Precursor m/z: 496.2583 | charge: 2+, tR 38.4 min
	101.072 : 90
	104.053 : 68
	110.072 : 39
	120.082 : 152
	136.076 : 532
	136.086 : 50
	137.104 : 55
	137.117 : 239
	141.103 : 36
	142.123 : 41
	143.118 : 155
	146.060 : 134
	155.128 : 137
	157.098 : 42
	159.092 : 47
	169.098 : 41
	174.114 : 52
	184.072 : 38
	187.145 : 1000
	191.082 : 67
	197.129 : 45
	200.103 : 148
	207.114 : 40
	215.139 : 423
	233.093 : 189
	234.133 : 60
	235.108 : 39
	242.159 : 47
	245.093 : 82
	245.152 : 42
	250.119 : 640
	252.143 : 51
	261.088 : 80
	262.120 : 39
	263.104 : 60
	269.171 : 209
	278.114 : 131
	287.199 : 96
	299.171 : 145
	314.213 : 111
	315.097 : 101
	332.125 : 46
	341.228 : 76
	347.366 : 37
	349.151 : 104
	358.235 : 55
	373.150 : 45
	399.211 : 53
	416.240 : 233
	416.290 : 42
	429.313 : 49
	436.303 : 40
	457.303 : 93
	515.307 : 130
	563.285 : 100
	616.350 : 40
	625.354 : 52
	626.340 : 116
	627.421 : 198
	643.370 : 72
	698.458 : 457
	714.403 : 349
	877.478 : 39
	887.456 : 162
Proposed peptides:
1. NYAQVFNK(+8) (99%)
Mods: a heavy SILAC label on K8; Chemical formula: C39[13C]6H66N10[15N]2O13; Calculated mass: 990.5014 Da; Matched intensity: 42%; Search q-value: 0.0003; From protein: eIF5-mimic protein 1 (BZW2, Q9Y6E2); Location: 110-117; Species: Homo sapiens; Order not shown by the fragments: none
Peak identities:
y1: 155.128
y2: 269.171
y3: 416.240
y4: 515.307
y5: 643.370
y6: 714.403
y7: 877.478
b2: 278.114
b3: 349.151
y1-H2O: 137.117
y2-NH3: 252.143
y3-NH3: 399.211
y5-NH3: 626.340
b2-NH3: 261.088
b3-NH3: 332.125
a2: 250.119
AQV internal: 299.171
imm(Q): 101.072
imm(F): 120.082
imm(Y): 136.076

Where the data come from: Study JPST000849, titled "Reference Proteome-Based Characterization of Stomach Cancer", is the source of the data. The sample material stems from Homo sapiens. The sample: strain: MKN-74; material: cells; health: stomach cancer; fraction: fraction 7. Enzymatic digestion was performed using trypsin. Measured on Q Exactive (HCD).